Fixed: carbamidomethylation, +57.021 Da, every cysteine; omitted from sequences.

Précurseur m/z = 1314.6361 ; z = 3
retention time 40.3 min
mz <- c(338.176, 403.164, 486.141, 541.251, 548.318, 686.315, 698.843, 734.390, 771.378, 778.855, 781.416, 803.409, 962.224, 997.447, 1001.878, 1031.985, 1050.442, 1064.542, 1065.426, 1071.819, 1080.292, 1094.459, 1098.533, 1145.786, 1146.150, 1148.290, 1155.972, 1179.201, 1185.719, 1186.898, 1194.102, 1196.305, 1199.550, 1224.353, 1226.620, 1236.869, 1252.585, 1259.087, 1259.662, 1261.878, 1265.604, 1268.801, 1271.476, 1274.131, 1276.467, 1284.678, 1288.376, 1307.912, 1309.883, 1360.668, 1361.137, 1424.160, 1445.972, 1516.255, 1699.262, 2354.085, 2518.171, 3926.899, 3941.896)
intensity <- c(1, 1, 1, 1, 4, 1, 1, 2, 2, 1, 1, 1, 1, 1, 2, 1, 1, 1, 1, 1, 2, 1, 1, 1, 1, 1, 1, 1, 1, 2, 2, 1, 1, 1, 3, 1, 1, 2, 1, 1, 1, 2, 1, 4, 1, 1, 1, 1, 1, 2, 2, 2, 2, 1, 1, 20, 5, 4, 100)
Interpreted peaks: y2 +YR = 338.176, y4 +PL = 548.318, y6 +GE = 734.390, y12^2 = 698.843, y13^2 +C = 778.855, y21 = 2354.085, y22^2 +Y = 1259.087, y31-NH3^2 = 1699.262, b7-NH3 = 781.416, precursor = 3941.896
Possible peptides:
1. TVIDVNRDPSGASLYPGQATTELCPTTTFDGEPLYR [60%]
2. something unlisted [40%]

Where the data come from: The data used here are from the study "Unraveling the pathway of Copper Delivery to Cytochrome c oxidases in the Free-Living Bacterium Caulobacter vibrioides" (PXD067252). Source organism: Caulobacter vibrioides NA1000. Experimental condition: strain: NA1000; material: whole cells. Digested with trypsin. Instrument for these spectra: timsTOF Pro.